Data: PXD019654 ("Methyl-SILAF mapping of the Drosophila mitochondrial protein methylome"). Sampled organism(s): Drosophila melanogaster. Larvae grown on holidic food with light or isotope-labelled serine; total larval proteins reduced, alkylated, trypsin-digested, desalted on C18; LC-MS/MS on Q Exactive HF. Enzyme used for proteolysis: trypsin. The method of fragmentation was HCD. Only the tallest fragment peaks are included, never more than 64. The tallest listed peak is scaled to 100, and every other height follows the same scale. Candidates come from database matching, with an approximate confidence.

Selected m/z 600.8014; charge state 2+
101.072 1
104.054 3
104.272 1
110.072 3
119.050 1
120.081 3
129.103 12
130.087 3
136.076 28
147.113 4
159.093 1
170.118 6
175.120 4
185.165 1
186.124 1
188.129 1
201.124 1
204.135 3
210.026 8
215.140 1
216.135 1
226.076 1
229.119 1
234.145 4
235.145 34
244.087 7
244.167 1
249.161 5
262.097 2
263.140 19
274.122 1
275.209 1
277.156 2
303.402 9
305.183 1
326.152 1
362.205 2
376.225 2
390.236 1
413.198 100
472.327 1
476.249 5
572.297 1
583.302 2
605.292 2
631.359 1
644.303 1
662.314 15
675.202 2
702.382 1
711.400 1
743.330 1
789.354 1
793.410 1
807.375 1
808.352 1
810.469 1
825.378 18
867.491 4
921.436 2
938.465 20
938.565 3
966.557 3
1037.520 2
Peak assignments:
129.10	y1-H2O
130.09	y1-NH3
136.08	immonium Y
147.11	y1
186.12	y2-H2O
204.14	y2
235.15	a2
249.16	internal LY-CO
263.14	b2
277.16	internal LY
305.18	y3
362.21	y4
376.23	b3
476.25	y5
605.29	y6
644.30	y7-H2O
662.31	y7
807.38	y8-H2O
808.35	y8-NH3
825.38	y8
921.44	y9-NH3
938.47	y9
Peptide: YVLYGENGTGK
Chance of being right: 99%
Error: +5.0 ppm | Intensity explained: 48% | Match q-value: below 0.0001 | Protein: Small ribosomal subunit protein mS29 (mRpS29, Q9W253) | Residues whose order the peaks leave open: Y1-V2
Likely co-fragmented peptide: C[Carbamidomethyl]IRPALVGVSK (2+, m/z 600.35): y2 234.15, b2 274.12, y4 390.24, b6 711.40, b7 810.47, b8 867.49, b9 966.56